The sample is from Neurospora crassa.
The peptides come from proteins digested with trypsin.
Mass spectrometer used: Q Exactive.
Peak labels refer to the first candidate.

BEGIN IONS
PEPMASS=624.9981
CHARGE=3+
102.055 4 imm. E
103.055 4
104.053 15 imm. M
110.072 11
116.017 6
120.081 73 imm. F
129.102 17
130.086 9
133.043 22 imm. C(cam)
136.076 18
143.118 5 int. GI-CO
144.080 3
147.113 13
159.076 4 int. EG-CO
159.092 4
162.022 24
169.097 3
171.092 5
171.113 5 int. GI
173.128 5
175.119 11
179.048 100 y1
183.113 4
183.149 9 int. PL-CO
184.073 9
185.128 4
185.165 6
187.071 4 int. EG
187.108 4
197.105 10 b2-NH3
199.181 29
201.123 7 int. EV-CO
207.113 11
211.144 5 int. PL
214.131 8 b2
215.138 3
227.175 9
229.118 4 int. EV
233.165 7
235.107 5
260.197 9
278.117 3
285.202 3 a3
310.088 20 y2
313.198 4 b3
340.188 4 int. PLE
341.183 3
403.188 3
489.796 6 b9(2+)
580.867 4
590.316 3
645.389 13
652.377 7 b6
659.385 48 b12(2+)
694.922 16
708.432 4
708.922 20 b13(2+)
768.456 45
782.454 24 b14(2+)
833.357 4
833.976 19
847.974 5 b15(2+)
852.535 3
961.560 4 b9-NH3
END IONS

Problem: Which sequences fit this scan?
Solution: GRVPLEGIRPIEVFMC[Carbamidomethyl]
Confidence in the match: very high, 99%

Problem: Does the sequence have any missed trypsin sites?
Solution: 1, located after R2.